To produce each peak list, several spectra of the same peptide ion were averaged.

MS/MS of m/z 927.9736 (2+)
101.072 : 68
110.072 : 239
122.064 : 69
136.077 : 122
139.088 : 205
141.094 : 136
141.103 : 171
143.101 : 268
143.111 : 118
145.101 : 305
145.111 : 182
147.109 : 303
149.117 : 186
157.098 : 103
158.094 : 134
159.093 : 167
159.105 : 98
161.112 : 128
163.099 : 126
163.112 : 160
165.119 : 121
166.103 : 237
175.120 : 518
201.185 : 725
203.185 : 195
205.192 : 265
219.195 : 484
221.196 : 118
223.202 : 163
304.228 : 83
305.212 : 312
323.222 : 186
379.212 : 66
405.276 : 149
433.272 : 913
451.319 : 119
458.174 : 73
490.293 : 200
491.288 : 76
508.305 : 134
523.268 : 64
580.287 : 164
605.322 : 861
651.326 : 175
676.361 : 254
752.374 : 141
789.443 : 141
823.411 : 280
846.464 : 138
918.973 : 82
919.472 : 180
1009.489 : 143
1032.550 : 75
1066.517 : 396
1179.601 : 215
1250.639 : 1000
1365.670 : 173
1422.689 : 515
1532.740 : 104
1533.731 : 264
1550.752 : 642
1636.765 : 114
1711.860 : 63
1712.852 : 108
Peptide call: [iTRAQ8plex]-QGN[Deamidated]ALGWATAGGSGFR [99%]
Bond coverage: 13 of 15; From protein: Small ribosomal subunit protein uS11 (rpsK, P0A7R9); Location: 38-53; Species: Escherichia coli; Order not shown by the fragments: G12-S13, G14-F15
Fragment assignments:
ion	m/z
imm. Q	101.072
y1-NH3+	158.094
imm. W	159.093
y1+	175.120
intact tag	305.212
y3+	379.212
a1+	405.276
b1+	433.272
b2+	490.293
b2+ isotope	491.288
y5+	523.268
y6+	580.287
b3+	605.322
y7+	651.326
b4+	676.361
y8+	752.374
b5+	789.443
y9+	823.411
b6+	846.464
prec-H2O++	918.973
prec-NH3++	919.472
y10+	1009.489
b7+	1032.550
y11+	1066.517
y12+	1179.601
y13+	1250.639
y14+	1365.670
y15+	1422.689

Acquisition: The analysed material came from Escherichia coli. Fragment ions were generated by HCD.